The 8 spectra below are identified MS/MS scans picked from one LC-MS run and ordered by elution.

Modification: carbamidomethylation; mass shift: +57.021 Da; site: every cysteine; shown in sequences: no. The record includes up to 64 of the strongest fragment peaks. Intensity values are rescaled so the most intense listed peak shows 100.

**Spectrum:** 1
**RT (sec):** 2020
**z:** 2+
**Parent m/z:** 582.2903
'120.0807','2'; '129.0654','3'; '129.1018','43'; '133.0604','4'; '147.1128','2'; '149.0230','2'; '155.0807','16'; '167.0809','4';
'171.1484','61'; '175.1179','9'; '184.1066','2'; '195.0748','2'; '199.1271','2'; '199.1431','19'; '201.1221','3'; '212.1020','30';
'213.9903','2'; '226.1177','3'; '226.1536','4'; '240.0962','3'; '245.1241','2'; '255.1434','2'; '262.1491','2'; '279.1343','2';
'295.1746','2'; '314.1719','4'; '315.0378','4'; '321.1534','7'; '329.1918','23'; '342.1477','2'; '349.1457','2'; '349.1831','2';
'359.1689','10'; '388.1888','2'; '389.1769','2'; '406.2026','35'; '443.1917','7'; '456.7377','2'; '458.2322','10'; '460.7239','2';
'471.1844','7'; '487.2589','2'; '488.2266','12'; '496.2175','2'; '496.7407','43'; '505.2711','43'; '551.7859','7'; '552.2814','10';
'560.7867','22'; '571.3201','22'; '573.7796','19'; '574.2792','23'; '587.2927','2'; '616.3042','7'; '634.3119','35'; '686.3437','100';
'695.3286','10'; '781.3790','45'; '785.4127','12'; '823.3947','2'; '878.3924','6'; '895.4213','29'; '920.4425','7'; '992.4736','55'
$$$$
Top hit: (carb)-KPNFEVGSSR [near certain]
Precursor error: -6.0 ppm | Protein: Anamorsin (CIAPIN1, Q6FI81) | Protein positions: 163-172 | Measured neutral mass: 1162.566 Da
Annotated peaks:
* 175.1179 = y1+
* 262.1491 = y2+
* 349.1831 = y3+
* 406.2026 = y4+
* 505.2711 = y5+
* 634.3119 = y6+
* 781.3790 = y7+
* 895.4213 = y8+
* 992.4736 = y9+
* 496.7407 = y9++
* 245.1241 = y2-NH3+
* 388.1888 = y4-H2O+
* 389.1769 = y4-NH3+
* 487.2589 = y5-H2O+
* 616.3042 = y6-H2O+
* 878.3924 = y8-NH3+
* 488.2266 = y9-NH3++
* 321.1534 = b5-H2O++
* 573.7796 = prec-NH3++
* 184.1066 = internal PN-CO
* 212.1020 = internal PN
* 359.1689 = internal PNF
* 120.0807 = Imm-F
* 574.2792 = prec-NH3++ 13C

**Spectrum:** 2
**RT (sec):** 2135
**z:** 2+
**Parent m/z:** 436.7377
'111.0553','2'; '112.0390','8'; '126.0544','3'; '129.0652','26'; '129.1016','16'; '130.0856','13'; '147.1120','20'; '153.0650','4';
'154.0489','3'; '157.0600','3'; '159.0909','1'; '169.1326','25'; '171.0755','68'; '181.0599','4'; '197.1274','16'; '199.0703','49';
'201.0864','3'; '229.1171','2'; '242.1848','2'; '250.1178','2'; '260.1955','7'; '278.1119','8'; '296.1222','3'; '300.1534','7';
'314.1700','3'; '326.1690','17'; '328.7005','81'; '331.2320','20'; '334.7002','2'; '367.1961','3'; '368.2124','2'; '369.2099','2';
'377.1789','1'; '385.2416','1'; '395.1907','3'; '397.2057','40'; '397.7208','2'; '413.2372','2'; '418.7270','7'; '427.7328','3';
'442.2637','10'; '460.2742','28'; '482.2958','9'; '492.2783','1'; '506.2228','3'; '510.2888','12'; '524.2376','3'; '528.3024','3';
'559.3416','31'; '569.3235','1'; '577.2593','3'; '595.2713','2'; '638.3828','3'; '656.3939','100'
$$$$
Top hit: (ac)-SSPVEALK [near certain]
Precursor error: -4.9 ppm | Protein: Anamorsin (CIAPIN1, Q6FI81) | Protein positions: 19-26 | Measured neutral mass: 871.461 Da
Annotated peaks:
* 147.1120 = y1+
* 260.1955 = y2+
* 331.2320 = y3+
* 460.2742 = y4+
* 559.3416 = y5+
* 656.3939 = y6+
* 328.7005 = y6++
* 129.1016 = y1-H2O+
* 130.0856 = y1-NH3+
* 242.1848 = y2-H2O+
* 442.2637 = y4-H2O+
* 638.3828 = y6-H2O+
* 199.0703 = b2-H2O+
* 296.1222 = b3-H2O+
* 395.1907 = b4-H2O+
* 524.2376 = b5-H2O+
* 595.2713 = b6-H2O+
* 427.7328 = prec-H2O++
* 169.1326 = internal PV-CO
* 197.1274 = internal PV
* 201.0864 = internal EA
* 229.1171 = internal VE
* 300.1534 = internal VEA
* 314.1700 = internal EAL
* 326.1690 = internal PVE
* 397.2057 = internal PVEA
* 413.2372 = internal VEAL
* 510.2888 = internal PVEAL

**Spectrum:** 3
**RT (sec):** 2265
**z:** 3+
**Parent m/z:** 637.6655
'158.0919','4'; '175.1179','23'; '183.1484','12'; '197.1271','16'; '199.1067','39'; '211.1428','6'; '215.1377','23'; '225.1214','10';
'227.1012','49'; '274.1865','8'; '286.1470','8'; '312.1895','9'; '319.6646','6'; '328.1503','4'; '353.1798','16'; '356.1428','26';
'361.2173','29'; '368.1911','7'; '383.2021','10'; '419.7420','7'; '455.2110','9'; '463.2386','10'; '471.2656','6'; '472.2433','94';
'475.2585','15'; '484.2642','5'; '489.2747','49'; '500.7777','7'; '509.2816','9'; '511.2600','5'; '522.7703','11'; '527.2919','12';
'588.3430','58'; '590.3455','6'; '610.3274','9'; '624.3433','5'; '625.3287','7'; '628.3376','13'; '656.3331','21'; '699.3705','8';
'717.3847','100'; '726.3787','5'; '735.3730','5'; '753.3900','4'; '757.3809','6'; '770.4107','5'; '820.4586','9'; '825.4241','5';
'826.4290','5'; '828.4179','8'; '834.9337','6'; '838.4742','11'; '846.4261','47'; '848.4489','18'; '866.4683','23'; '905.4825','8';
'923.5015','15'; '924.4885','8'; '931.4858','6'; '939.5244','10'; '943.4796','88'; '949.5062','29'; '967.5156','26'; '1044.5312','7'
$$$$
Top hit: ELQREPLTPEEVQSVR selected as M+1 [very likely]
Protein: Anamorsin (CIAPIN1, Q6FI81) | Protein positions: 129-144 | Measured neutral mass: 1909.975 Da (M+1 peak)
Annotated peaks:
* 175.1179 = y1+
* 274.1865 = y2+
* 361.2173 = y3+
* 489.2747 = y4+
* 588.3430 = y5+
* 717.3847 = y6+
* 846.4261 = y7+
* 943.4796 = y8+
* 472.2433 = y8++
* 1044.5312 = y9+
* 522.7703 = y9++
* 770.4107 = y13++
* 527.2919 = b4+
* 656.3331 = b5+
* 753.3900 = b6+
* 866.4683 = b7+
* 967.5156 = b8+
* 484.2642 = b8++
* 158.0919 = y1-NH3+
* 471.2656 = y4-H2O+
* 699.3705 = y6-H2O+
* 828.4179 = y7-H2O+
* 463.2386 = y8-H2O++
* 825.4241 = y14-H2O++
* 225.1214 = b2-H2O+
* 353.1798 = b3-H2O+
* 509.2816 = b4-H2O+
* 319.6646 = b5-H2O++
* 735.3730 = b6-H2O+
* 368.1911 = b6-H2O++
* 949.5062 = b8-H2O+
* 475.2585 = b8-H2O++
* 215.1377 = a2+
* 628.3376 = a5+
* 838.4742 = a7+
* 939.5244 = a8+
* 183.1484 = internal PL-CO
* 199.1067 = internal TP
* 211.1428 = internal PL
* 227.1012 = internal EP
* 286.1470 = internal RE
* 312.1895 = internal PLT
* 328.1503 = internal TPE
* 356.1428 = internal PEE
* 383.2021 = internal REP
* 455.2110 = internal PEEV
* 511.2600 = internal QREP

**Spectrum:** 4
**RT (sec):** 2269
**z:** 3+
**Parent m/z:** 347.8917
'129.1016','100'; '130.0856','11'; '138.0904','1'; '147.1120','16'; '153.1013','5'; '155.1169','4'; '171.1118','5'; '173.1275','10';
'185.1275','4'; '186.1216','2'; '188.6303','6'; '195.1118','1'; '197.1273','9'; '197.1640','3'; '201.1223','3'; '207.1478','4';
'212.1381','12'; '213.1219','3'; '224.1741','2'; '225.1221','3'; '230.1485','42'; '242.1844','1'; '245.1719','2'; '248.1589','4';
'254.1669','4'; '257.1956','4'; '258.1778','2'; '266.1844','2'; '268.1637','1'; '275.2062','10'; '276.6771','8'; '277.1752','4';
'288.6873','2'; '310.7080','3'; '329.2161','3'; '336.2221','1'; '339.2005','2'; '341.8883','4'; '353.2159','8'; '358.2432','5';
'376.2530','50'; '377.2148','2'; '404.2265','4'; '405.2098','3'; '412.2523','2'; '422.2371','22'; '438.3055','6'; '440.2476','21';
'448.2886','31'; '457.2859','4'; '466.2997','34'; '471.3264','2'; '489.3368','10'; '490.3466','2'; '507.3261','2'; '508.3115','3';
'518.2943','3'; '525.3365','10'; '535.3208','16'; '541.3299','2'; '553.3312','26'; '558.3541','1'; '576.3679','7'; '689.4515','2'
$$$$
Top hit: (pyro)-QLKLSITKK [near certain]
Precursor error: -5.9 ppm | Protein: Anamorsin (CIAPIN1, Q6FI81) | Protein positions: 173-181 | Measured neutral mass: 1040.653 Da
Annotated peaks:
* 147.1120 = y1+
* 275.2062 = y2+
* 376.2530 = y3+
* 188.6303 = y3++
* 489.3368 = y4+
* 245.1719 = y4++
* 576.3679 = y5+
* 288.6873 = y5++
* 689.4515 = y6+
* 225.1221 = b2+
* 353.2159 = b3+
* 466.2997 = b4+
* 553.3312 = b5+
* 129.1016 = y1-H2O+
* 130.0856 = y1-NH3+
* 257.1956 = y2-H2O+
* 258.1778 = y2-NH3+
* 358.2432 = y3-H2O+
* 471.3264 = y4-H2O+
* 558.3541 = y5-H2O+
* 336.2221 = y6-H2O++
* 535.3208 = b5-H2O+
* 268.1637 = b5-H2O++
* 197.1273 = a2+
* 438.3055 = a4+
* 525.3365 = a5+
* 341.8883 = prec-H2O+++
* 173.1275 = internal LS-CO
* 201.1223 = internal LS
* 212.1381 = internal TK-H2O
* 230.1485 = internal TK
* 242.1844 = internal LK
* 329.2161 = internal KLS

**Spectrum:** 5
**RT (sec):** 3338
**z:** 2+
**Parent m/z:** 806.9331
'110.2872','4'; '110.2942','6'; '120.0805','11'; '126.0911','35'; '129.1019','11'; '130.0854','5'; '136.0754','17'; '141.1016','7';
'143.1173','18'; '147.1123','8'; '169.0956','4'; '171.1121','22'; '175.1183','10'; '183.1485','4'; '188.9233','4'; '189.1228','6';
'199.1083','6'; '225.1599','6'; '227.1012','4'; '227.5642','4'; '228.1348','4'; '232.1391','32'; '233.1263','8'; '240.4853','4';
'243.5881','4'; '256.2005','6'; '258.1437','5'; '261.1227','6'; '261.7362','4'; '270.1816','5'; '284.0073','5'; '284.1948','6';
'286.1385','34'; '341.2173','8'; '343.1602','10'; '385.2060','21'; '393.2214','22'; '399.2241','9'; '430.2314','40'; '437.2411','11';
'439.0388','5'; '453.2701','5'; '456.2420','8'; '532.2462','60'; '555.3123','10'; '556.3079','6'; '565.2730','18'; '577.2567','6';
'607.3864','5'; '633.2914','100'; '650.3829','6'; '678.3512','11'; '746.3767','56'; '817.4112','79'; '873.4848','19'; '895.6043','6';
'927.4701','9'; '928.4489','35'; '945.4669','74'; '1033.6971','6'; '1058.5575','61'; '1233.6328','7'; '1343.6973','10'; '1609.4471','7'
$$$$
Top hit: GLVDK(ac)LQALTGNEGR [near certain]
Precursor error: -4.0 ppm | Protein: Anamorsin (CIAPIN1, Q6FI81) | Protein positions: 27-41 | Measured neutral mass: 1611.852 Da
Annotated peaks:
* 175.1183 = y1+
* 232.1391 = y2+
* 532.2462 = y5+
* 633.2914 = y6+
* 746.3767 = y7+
* 817.4112 = y8+
* 945.4669 = y9+
* 1058.5575 = y10+
* 1343.6973 = y12+
* 171.1121 = b2+
* 270.1816 = b3+
* 385.2060 = b4+
* 555.3123 = b5+
* 927.4701 = y9-H2O+
* 928.4489 = y9-NH3+
* 650.3829 = b6-H2O+
* 143.1173 = a2+
* 256.2005 = internal K(ac)L-CO
* 258.1437 = internal DK(ac)-CO
* 284.1948 = internal K(ac)L
* 286.1385 = internal DK(ac)
* 399.2241 = internal DK(ac)L
* 126.0911 = Imm-K(ac)-NH3

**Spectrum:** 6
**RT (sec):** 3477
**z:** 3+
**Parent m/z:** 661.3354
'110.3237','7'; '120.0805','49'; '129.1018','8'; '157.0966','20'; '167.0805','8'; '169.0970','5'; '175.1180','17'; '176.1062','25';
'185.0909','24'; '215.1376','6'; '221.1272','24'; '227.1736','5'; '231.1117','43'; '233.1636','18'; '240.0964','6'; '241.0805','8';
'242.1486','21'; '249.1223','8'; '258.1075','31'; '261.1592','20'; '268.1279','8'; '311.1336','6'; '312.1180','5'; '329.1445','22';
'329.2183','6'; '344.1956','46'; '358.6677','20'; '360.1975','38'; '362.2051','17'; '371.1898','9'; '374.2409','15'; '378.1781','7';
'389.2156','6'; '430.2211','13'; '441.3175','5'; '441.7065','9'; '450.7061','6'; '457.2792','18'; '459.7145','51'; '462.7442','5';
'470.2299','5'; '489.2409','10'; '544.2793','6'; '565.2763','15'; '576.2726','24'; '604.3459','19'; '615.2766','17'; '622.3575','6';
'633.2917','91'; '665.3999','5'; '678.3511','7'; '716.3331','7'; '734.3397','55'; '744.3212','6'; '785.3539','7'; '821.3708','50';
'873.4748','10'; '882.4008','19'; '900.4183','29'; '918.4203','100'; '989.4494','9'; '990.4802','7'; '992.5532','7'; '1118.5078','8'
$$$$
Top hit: FTLLFLQEAPSTGSEGQR selected as M+1 [very likely]
Protein: NADPH-dependent diflavin oxidoreductase 1 (NDOR1, Q9UHB4) | Protein positions: 176-193 | Measured neutral mass: 1980.984 Da (M+1 peak)
Annotated peaks:
* 175.1180 = y1+
* 360.1975 = y3+
* 489.2409 = y4+
* 576.2726 = y5+
* 633.2917 = y6+
* 734.3397 = y7+
* 821.3708 = y8+
* 918.4203 = y9+
* 459.7145 = y9++
* 989.4494 = y10+
* 1118.5078 = y11+
* 249.1223 = b2+
* 362.2051 = b3+
* 622.3575 = b5+
* 992.5532 = b8+
* 615.2766 = y6-H2O+
* 716.3331 = y7-H2O+
* 358.6677 = y7-H2O++
* 900.4183 = y9-H2O+
* 450.7061 = y9-H2O++
* 231.1117 = b2-H2O+
* 344.1956 = b3-H2O+
* 457.2792 = b4-H2O+
* 604.3459 = b5-H2O+
* 221.1272 = a2+
* 157.0966 = internal PS-CO
* 167.0805 = internal PS-H2O
* 169.0970 = internal AP
* 185.0909 = internal PS
* 215.1376 = internal TL
* 227.1736 = internal LL
* 233.1636 = internal LF-CO
* 240.0964 = internal QE-H2O
* 242.1486 = internal LQ
* 258.1075 = internal QE
* 261.1592 = internal LF
* 311.1336 = internal QEA-H2O
* 329.1445 = internal QEA
* 371.1898 = internal LQE
* 374.2409 = internal LLF
* 389.2156 = internal FLQ
* 120.0805 = Imm-F

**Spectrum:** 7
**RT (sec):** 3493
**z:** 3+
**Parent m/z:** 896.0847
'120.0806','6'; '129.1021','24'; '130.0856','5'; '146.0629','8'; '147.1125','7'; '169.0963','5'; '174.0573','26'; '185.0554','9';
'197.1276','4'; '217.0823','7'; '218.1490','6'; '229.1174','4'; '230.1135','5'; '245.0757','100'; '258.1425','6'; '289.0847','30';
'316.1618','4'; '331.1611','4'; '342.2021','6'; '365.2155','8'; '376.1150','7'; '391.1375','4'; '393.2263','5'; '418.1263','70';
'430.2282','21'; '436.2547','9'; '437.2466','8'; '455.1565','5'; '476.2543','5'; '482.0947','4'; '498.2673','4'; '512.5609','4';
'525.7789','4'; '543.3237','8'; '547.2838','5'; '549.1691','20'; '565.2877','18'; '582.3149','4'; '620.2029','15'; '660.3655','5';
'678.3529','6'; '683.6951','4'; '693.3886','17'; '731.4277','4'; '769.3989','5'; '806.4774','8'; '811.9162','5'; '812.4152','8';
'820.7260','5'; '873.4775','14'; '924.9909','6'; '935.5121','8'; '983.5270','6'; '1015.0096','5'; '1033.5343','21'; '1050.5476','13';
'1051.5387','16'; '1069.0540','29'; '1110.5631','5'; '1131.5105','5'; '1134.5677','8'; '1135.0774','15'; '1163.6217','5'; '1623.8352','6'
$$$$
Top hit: (carb)-MDEMATTQISKDELDELKEAFAK [near certain]
Precursor error: -7.1 ppm | Protein: Plastin-3 (PLS3, P13797) | Protein positions: 1-23 | Measured neutral mass: 2685.232 Da
Annotated peaks:
* 147.1125 = y1+
* 218.1490 = y2+
* 365.2155 = y3+
* 436.2547 = y4+
* 565.2877 = y5+
* 693.3886 = y6+
* 806.4774 = y7+
* 935.5121 = y8+
* 1050.5476 = y9+
* 525.7789 = y9++
* 1163.6217 = y10+
* 582.3149 = y10++
* 811.9162 = y14++
* 1033.5343 = y18++
* 1069.0540 = y19++
* 1134.5677 = y20++
* 129.1021 = y1-H2O+
* 130.0856 = y1-NH3+
* 547.2838 = y5-H2O+
* 331.1611 = internal TTQ
* 376.1150 = internal DEM
* 430.2282 = internal TQIS
* 120.0806 = Imm-F
* 812.4152 = y14++ 13C
* 1135.0774 = y20++ 13C

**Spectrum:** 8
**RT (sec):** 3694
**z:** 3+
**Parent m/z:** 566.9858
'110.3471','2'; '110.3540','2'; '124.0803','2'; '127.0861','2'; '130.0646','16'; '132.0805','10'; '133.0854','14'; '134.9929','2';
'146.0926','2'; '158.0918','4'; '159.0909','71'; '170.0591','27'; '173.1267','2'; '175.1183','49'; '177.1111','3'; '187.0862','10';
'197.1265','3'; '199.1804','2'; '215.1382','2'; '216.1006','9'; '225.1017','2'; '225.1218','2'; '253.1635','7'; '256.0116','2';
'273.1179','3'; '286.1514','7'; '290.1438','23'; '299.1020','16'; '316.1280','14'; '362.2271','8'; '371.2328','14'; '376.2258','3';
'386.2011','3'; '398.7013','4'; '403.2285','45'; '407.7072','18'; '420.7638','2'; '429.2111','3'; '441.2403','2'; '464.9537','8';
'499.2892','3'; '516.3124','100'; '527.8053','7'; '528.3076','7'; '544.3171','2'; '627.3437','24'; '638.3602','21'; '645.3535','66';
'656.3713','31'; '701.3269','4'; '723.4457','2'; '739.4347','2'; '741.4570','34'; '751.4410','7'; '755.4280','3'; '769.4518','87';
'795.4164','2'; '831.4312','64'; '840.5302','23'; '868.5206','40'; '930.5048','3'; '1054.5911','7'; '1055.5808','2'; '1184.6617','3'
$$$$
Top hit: LRELGSLVWELLDR [near certain]
Precursor error: -6.4 ppm | Protein: NADPH-dependent diflavin oxidoreductase 1 (NDOR1, Q9UHB4) | Protein positions: 528-541 | Measured neutral mass: 1697.936 Da
Annotated peaks:
* 175.1183 = y1+
* 290.1438 = y2+
* 403.2285 = y3+
* 516.3124 = y4+
* 645.3535 = y5+
* 831.4312 = y6+
* 930.5048 = y7+
* 656.3713 = b6+
* 769.4518 = b7+
* 868.5206 = b8+
* 1054.5911 = b9+
* 527.8053 = b9++
* 158.0918 = y1-NH3+
* 273.1179 = y2-NH3+
* 386.2011 = y3-NH3+
* 499.2892 = y4-NH3+
* 627.3437 = y5-H2O+
* 407.7072 = y6-NH3++
* 253.1635 = b2-NH3+
* 127.0861 = b2-NH3++
* 638.3602 = b6-H2O+
* 751.4410 = b7-H2O+
* 376.2258 = b7-H2O++
* 741.4570 = a7+
* 840.5302 = a8+
* 286.1514 = internal RE
* 316.1280 = internal WE
* 429.2111 = internal WEL
* 159.0909 = Imm-W
* 528.3076 = b9++ 13C

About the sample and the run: Sampled organism(s): Homo sapiens. The digest was prepared with trypsin. Fragmentation: HCD.